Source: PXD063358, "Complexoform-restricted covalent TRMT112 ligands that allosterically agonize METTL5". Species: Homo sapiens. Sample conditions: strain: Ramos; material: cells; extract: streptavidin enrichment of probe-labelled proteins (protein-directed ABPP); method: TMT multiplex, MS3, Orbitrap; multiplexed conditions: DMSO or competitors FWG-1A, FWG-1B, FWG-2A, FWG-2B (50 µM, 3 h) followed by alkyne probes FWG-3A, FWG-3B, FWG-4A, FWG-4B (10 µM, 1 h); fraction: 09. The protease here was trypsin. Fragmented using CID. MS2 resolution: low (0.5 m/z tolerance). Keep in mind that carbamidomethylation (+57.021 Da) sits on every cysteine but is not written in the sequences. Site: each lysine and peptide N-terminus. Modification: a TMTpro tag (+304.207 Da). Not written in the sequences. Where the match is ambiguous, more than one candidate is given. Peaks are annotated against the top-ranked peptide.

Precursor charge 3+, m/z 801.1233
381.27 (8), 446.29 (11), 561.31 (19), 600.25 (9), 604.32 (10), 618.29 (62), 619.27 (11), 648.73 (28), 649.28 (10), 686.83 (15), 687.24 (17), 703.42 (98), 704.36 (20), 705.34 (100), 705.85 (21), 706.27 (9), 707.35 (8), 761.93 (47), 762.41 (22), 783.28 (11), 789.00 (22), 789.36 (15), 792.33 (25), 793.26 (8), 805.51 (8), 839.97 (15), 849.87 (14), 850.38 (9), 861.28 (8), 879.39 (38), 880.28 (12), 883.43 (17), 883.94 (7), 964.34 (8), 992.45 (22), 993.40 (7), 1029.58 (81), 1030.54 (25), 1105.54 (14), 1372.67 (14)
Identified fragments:
y4+: 446.29
y5+: 561.31
y6+: 618.29
y7+: 705.34
y8+: 792.33
y9+: 879.39
y10+: 992.45
y11+: 1105.54
y14+: 1372.67
y14++: 686.83
y17++: 849.87
b3+: 604.32
b4+: 703.42
b7+: 1029.58
b10++: 648.73
b11++: 705.85
b12++: 761.93
b13++: 805.51
y6-H2O+: 600.25
y9-H2O+: 861.28
b14-H2O++: 839.97
b6-H2O+ or b15-H2O++: 883.43
y6+ isotope: 619.27
b4+ isotope: 704.36
y8+ isotope: 793.26
y9+ isotope: 880.28
y10+ isotope: 993.40
b7+ isotope: 1030.54
Best match: ISVVPTQPGLLLSSSGDGTLR, 99%
Modifications: only the fixed ones | Chemical formula: C99[13C]7H182N26[15N]2O34 | Monoisotopic mass: 2400.3549 Da | Error: -2.8 ppm | Bond coverage: 11 of 20 | Measured neutral mass: 2400.348 Da | Residues the ladder does not order: I1-V3, P5-Q7, P8-L10, G18-R21